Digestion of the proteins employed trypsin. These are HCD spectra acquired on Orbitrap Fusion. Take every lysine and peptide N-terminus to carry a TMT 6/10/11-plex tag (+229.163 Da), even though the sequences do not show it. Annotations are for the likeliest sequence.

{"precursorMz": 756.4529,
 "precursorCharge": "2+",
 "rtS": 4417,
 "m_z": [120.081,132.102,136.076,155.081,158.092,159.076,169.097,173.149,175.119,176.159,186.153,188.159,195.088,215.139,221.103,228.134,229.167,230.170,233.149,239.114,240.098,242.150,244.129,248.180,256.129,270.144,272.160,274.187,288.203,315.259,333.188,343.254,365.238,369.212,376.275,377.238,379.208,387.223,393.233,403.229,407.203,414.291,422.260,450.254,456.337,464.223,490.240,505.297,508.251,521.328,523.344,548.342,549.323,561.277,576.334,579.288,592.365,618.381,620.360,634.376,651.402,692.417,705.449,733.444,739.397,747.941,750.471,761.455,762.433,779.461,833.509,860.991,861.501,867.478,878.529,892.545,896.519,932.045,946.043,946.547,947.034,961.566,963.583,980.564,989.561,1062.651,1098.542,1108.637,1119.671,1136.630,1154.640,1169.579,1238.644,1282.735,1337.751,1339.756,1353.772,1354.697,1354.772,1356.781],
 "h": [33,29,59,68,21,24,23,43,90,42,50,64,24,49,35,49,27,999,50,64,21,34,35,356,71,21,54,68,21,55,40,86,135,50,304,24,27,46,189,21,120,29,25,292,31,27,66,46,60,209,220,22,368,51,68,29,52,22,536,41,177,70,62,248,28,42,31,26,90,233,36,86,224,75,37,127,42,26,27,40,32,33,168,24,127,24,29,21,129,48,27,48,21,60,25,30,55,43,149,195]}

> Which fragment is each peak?
  120.081 Imm-F
  136.076 Imm-Y
  228.134 internal-GVA
  230.170 cleaved tag
  242.150 internal-IQ
  365.238 a1
  376.275 y1
  393.233 b1
  422.260 a2
  450.254 b2
  521.328 a3
  523.344 y2
  549.323 b3
  592.365 a4
  620.360 b4
  634.376 y3-NH3
  651.402 y3
  705.449 a5
  733.444 b5
  747.941 precursor-NH3++
  761.455 y4-H2O
  762.433 y4-NH3
  779.461 y4
  833.509 a6
  861.501 b6
  892.545 y5
  946.547 y6-NH3
  961.566 a7
  963.583 y6
  989.561 b7
  1062.651 y7
  1108.637 a8
  1119.671 y8
  1136.630 b8

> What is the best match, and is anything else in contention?
1. YGVAIQQFK (prob. 0.99)

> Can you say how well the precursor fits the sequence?
That is an error of -0.1 ppm, since the calculated m/z is 756.4529.